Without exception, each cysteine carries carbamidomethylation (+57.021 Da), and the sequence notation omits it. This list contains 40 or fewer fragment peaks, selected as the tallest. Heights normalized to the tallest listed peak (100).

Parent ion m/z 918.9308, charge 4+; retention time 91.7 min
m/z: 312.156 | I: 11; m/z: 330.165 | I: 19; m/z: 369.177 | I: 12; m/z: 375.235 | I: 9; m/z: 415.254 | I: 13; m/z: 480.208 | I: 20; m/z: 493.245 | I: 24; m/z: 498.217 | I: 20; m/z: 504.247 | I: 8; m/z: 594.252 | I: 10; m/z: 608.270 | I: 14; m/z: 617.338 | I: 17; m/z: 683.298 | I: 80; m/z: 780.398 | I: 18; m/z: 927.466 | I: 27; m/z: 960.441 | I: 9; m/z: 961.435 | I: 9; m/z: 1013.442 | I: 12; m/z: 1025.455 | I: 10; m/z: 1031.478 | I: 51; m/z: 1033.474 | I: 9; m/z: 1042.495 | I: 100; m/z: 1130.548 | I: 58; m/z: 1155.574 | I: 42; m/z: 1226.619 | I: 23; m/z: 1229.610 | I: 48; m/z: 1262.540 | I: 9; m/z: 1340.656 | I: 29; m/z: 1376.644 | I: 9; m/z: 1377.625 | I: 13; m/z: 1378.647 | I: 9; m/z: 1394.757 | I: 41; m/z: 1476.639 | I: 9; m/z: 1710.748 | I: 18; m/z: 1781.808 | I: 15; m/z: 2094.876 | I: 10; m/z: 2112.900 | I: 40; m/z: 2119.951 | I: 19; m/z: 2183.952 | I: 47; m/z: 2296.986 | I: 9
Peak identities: 493.245 (y5), 608.270 (y6), 1262.540 (y12), 1476.639 (y14), 1710.748 (y16), 1781.808 (y17), 1013.442 (y19 2+), 2112.900 (y20), 2183.952 (y21), 2296.986 (y22), 504.247 (b5), 960.441 (b9), 1031.478 (b10), 1130.548 (b11), 1229.610 (b12), 594.252 (y11-H2O 2+), 2094.876 (y20-H2O)
Suggested sequence: FGEAVEQAQAVVFLASDEASFVN[Deamidated]GHDM[Oxidation]VVDGGMTK 0.85
Modified residues: deamidation on N23 and oxidation on M27
Calculated monoisotopic mass: 3671.6760 Da
Mass error: +4.9 ppm
Explained intensity: 41%
Backbone bonds with an ion: 15 of 34
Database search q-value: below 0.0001
Taxon: Sordaria macrospora
Order taken from the database: F1-V5, E6-Q9, D17-E18, S20-F21, V22-N23, G24-V29, G31-K35

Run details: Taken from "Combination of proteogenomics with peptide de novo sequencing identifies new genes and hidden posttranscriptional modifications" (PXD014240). organism=Sordaria macrospora. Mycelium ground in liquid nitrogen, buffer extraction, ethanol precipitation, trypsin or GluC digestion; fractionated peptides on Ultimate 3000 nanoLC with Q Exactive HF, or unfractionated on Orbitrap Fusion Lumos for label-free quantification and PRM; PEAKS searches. Recorded for this sample: strain: R19027 (wild type); genotype: wild type; genome: PRJNA391581; material: mycelium; time: 7 days; medium: BMM liquid medium; method: trypsin digestion, pH 8. The proteins were cleaved with trypsin.